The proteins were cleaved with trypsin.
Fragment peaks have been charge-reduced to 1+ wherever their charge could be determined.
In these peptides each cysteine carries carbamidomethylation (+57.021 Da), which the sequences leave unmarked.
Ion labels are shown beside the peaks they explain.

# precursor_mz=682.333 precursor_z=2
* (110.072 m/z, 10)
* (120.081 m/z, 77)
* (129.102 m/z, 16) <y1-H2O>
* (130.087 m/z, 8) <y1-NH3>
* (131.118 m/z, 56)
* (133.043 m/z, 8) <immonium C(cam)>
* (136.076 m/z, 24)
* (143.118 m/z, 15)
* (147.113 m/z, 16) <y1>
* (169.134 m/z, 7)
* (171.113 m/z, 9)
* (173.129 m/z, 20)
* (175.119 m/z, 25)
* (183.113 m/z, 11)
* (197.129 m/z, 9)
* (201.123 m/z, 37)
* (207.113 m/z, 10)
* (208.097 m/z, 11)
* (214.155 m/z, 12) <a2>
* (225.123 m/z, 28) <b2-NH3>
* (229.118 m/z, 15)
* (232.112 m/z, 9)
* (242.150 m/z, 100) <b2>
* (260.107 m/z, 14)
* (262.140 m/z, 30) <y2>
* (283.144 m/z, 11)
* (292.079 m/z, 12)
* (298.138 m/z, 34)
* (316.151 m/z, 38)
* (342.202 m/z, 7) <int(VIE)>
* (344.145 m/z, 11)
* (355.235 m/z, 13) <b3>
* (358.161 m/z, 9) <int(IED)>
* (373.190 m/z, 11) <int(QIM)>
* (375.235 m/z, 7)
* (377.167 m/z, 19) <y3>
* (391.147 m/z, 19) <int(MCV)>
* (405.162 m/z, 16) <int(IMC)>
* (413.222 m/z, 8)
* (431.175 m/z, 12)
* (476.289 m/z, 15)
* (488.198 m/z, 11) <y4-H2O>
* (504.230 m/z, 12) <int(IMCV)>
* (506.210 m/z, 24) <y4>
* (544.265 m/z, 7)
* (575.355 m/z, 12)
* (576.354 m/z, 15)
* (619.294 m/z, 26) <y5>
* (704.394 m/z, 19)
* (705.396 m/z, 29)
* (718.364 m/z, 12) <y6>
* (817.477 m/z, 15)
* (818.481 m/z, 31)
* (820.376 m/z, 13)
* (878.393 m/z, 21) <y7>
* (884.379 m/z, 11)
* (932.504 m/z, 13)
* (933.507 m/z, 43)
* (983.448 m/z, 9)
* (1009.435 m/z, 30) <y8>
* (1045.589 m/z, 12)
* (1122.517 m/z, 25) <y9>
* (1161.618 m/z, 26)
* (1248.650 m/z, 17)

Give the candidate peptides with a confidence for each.
LQIMCVIEDDK, firm

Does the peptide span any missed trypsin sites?
No, none.

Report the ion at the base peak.
Assignment for m/z 242.150: b2, i.e. the first 2 residues (LQ), charge 1+.

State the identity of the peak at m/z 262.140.
The peak at m/z 262.140 is the ion y2, which here means the last 2 residues (DK), charge 1+.

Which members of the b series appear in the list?
b2 and b3.